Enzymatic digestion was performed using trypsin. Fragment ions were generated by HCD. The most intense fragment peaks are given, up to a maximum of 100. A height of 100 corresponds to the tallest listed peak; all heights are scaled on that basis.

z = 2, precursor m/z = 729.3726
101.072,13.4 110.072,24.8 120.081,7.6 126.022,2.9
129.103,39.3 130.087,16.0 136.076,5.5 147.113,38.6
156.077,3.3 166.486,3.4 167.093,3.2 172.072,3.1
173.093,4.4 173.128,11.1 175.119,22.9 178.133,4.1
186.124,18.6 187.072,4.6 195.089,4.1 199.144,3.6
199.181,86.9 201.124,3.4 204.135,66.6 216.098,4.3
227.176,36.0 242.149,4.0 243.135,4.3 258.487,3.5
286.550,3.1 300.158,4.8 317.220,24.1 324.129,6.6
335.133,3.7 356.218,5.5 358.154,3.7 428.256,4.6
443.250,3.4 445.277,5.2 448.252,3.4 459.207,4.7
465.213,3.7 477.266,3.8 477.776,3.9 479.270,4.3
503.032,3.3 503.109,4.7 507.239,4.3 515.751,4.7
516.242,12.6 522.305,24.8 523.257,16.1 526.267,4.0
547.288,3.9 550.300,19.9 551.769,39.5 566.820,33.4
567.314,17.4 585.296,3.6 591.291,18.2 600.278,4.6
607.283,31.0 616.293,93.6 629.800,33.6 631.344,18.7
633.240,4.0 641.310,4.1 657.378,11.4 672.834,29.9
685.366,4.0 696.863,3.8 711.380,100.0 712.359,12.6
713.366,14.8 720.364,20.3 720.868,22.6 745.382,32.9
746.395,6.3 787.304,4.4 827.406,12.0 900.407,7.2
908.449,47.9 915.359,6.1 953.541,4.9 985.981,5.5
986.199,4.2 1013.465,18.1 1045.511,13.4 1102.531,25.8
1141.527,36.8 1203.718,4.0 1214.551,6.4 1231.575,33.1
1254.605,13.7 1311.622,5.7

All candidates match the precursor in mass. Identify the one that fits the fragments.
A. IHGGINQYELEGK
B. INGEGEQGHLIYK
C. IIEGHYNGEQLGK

C, i.e. IIEGHYNGEQLGK.

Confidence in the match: very strong
Fragment ions: 147.113 -> y1, 204.135 -> y2, 317.220 -> y3, 445.277 -> y4, 631.344 -> y6, 745.382 -> y7, 908.449 -> y8, 1045.511 -> y9, 523.257 -> y9 2+, 1102.531 -> y10, 551.769 -> y10 2+, 1231.575 -> y11, 616.293 -> y11 2+, 672.834 -> y12 2+, 227.176 -> b2, 356.218 -> b3, 550.300 -> b5, 713.366 -> b6, 827.406 -> b7, 1013.465 -> b9, 507.239 -> b9 2+, 1141.527 -> b10, 1254.605 -> b11, 1311.622 -> b12, 129.103 -> y1-H2O, 130.087 -> y1-NH3, 186.124 -> y2-H2O, 428.256 -> y4-NH3, 1214.551 -> y11-NH3, 607.283 -> y11-H2O 2+, 199.181 -> a2, 522.305 -> a5, 685.366 -> a6, 720.364 -> precursor-H2O 2+, 720.868 -> precursor-NH3 2+, 167.093 -> GH-CO internal, 172.072 -> NG internal, 187.072 -> EG internal, 195.089 -> GH internal, 242.149 -> QL internal, 243.135 -> IE internal, 300.158 -> IEG internal, 324.129 -> EGH internal, 335.133 -> YNG internal, 358.154 -> GHY internal, 101.072 -> immonium Q, 110.072 -> immonium H, 136.076 -> immonium Y